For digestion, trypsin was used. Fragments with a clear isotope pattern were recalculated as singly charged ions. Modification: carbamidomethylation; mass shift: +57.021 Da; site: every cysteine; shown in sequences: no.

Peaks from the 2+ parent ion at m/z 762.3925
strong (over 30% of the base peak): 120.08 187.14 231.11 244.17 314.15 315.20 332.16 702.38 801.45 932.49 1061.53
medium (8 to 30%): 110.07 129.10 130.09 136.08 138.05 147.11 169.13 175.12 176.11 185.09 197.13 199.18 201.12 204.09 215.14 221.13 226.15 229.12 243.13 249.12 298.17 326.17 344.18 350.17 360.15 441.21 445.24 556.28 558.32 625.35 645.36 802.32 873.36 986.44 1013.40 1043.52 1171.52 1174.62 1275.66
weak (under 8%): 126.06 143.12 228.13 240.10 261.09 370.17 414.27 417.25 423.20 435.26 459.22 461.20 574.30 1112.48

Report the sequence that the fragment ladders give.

The precursor sits at m/z 762.3925 with charge 2+, so the neutral mass is 1522.770 Da.

y ladder (C-terminus first), start = water + proton (19.018):
y1 147.11: +128.09 = K
y2 244.17: +97.06 = P
y3 315.20: +71.03 = A
y4 414.27: +99.07 = V
y6 558.32: +144.05 = possibly G + S (order not shown)
y7 645.36: +87.04 = S
y8 702.38: +57.02 = G
y9 801.45: +99.07 = V
y10 932.49: +131.04 = M
y11 1061.53: +129.04 = E
y12 1174.62: +113.09 = L/I
y13 1275.66: +101.04 = T
Intact peptide (MH+) less the final y ion: 248.12 = possibly F + T (order not shown)

b fragments, read from the N-terminus, starting with one proton (1.007):
b2 249.12: +248.11 = possibly F + T (order not shown)
b3 350.17: +101.05 = T

Result: (248.11 Da)TLEMVGS(144.05 Da)VAPK, incomplete where a mass is shown. Each L may be isoleucine.

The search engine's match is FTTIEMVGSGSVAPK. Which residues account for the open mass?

248.11 Da is FT, whose residues add up to 248.116.
144.05 Da is GS, whose residues add up to 144.053.
Calculated mass 1522.770 Da; observed 1522.770 Da.

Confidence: secure
Peak assignments: 120.08 imm F, 129.10 y1-H2O, 130.09 y1-NH3, 147.11 y1, 187.14 int(TI-CO), 197.13 int(TI-H2O), 215.14 int(TI), 221.13 a2, 226.15 y2-H2O, 231.11 b2-H2O, 243.13 int(IE), 244.17 y2, 249.12 b2, 261.09 int(EM), 298.17 y3-NH3, 315.20 y3, 326.17 int(TIE-H2O), 332.16 b3-H2O, 344.18 int(TIE), 350.17 b3, 414.27 y4, 445.24 b4-H2O, 558.32 y6, 645.36 y7, 702.38 y8, 801.45 y9, 932.49 y10, 1043.52 y11-H2O, 1061.53 y11, 1174.62 y12, 1275.66 y13